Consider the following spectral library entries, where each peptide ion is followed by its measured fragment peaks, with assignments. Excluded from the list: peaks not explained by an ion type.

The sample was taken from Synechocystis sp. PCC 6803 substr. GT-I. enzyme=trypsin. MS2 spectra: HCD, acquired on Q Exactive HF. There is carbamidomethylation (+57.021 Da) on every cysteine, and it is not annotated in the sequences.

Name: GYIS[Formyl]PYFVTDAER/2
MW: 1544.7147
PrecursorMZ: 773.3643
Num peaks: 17
136.076 30 Y immonium
175.119 17 y1
193.097 76 a2
221.092 57 b2
233.129 16 int PY-CO
261.124 13 int PY
334.176 14 b3
375.199 23 y3
549.267 28 y9^2
591.273 35 y5
690.342 39 y6
837.410 54 y7
1000.475 26 y8
1097.527 100 y9
1194.542 12 y10-H2O
1212.554 99 y10
1325.633 12 y11
Probability: 90%

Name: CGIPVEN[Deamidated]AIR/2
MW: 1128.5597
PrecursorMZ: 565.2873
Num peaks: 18
84.045 3 E-H2O immonium
86.097 27 L/I immonium
133.043 4 a1
169.134 7 int PV-CO
175.119 5 y1
183.149 7 int IP-CO
190.065 5 a2
197.129 3 int PV
211.144 3 int IP
218.060 57 b2
303.148 19 a3
331.143 38 b3
359.240 7 y3
400.219 16 y7^2
474.268 3 y4
603.310 8 y5
702.378 5 y6
799.431 100 y7
Probability: 99%